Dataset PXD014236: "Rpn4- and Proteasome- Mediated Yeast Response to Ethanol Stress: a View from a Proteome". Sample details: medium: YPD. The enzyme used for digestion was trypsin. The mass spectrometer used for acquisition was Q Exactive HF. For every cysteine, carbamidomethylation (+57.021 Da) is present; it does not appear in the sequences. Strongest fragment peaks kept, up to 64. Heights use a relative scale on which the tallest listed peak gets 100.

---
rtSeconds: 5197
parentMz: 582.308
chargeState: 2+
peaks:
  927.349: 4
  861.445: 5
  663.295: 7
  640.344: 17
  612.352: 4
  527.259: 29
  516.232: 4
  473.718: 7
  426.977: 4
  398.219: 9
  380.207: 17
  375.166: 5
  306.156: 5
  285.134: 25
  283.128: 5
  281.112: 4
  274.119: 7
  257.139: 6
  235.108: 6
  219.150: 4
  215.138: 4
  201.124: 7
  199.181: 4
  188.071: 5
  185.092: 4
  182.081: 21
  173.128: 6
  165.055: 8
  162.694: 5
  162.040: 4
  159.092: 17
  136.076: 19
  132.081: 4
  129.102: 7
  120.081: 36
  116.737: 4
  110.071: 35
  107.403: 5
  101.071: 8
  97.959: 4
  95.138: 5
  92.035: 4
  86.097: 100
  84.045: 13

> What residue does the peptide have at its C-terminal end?
Y, tyrosine.

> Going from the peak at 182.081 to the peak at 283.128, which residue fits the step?
Measured gap 101.047 versus residue mass 101.048: a match to threonine (T).

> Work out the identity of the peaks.
y1 +Y 182.081
y2 +T 283.128
b2 +HF 285.134
b3 +L 398.219
b4 +E 527.259
b5 +I 640.344
b3-H2O 380.207
a2 257.139
a5 612.352
Imm-E-H2O 84.045
Imm-L/I 86.097
Imm-Q 101.071
Imm-H 110.071
Imm-F 120.081
Imm-Y 136.076

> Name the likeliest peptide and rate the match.
HFLEILQTY
How sure: 99%
Also possible: none found

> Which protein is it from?
Transcriptional regulatory protein SIN3 (SIN3, P22579), residues 431 to 439.

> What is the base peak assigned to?
The peak at m/z 86.097 is the ion Imm-L/I, which here means the immonium ion of leucine or isoleucine.

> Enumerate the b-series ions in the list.
b2, b3, b4 and b5.